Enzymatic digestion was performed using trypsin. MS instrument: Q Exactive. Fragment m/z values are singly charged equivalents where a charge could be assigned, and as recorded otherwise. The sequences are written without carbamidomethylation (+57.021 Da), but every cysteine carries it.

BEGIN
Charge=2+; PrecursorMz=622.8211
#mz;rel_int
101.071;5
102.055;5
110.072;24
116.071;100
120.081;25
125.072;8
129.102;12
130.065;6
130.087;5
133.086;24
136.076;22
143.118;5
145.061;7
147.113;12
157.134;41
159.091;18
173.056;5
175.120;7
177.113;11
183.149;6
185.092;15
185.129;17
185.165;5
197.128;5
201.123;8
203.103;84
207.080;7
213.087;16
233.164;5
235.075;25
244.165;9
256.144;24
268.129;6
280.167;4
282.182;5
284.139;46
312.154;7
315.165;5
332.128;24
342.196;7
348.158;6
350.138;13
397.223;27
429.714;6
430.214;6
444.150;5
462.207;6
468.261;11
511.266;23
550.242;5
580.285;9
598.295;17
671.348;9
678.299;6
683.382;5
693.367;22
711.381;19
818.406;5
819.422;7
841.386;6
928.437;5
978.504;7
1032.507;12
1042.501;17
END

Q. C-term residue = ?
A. The residue is proline (P).

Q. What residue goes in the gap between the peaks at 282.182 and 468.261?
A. The spacing comes out at 186.079. That corresponds to tryptophan (W), residue mass 186.079.

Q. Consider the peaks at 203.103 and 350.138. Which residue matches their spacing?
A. Gap: 147.035 | Match: methionine (M) with oxidation | Residue mass: 147.035

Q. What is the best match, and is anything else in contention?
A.
  ALPWLNSIM[+15.9949]SP - firm

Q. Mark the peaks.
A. y1+ at 116.071, a2+ at 157.134, immonium W at 159.091, y2-H2O+ at 185.092, b2+ at 185.129, y2+ at 203.103, b3+ at 282.182, int. LNS at 315.165, y3-H2O+ at 332.128, int. SIM[+15.9949] at 348.158, y3+ at 350.138, int. LPW at 397.223, b4+ at 468.261, int. PWLN at 511.266, int. PWLNS at 598.295, int. PWLNSI at 711.381, y9-H2O+ at 1042.501

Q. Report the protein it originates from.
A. Protein Z, vitamin K-dependent plasma glycoprotein a (proza, F1Q5S2), residues 416 to 426.

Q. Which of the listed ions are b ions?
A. b2, b3 and b4.